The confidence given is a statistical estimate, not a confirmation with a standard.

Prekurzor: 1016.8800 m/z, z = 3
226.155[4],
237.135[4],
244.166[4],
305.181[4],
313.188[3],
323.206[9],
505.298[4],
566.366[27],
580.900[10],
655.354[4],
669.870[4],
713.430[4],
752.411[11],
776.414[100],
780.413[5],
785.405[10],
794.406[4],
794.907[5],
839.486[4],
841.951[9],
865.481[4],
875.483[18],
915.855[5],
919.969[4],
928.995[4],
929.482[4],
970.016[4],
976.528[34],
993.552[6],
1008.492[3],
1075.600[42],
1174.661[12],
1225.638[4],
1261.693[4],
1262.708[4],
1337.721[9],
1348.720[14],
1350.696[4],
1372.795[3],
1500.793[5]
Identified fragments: 305.181 (y3), 505.298 (y5), 776.414 (y8), 875.483 (y9), 976.528 (y10), 1075.600 (y11), 1174.661 (y12), 1261.693 (y13), 1348.720 (y14), 237.135 (b2), 752.411 (b7), 865.481 (b8), 993.552 (b9), 1337.721 (b13), 1500.793 (b14), 794.406 (b15(2+)), 1225.638 (y25-NH3(2+)), 785.405 (b15-H2O(2+)), 841.951 (b16-H2O(2+)), 928.995 (b18-H2O(2+)), 929.482 (b18-NH3(2+)), 794.907 (b15(2+) M+1)
Assignment: VHTFPAVLQSSGLYSLSSVVTVPSSSLGTK
Confidence: secure, 99%
Modified residues: none
Formula: C137H222N34O44
Calculated monoisotopic mass: 3047.6179 Da
Explained intensity: 75%
Protein: Immunoglobulin heavy constant gamma 4 (IGHG4, P01861)
Taxon: Homo sapiens
Observed mass: 3047.618 Da
Order not shown by the fragments: V1-H2, T3-V7, S10-L13, P23-S25, S26-L27, G28-K30

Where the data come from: Biological source: Homo sapiens. Experimental condition: material: serum antibodies; clinical group: pemphigus; extract: desmoglein affinity-purified (bound) fraction; method: LC-MS/MS, Q Exactive Plus. Tandem mass spectra were obtained by HCD.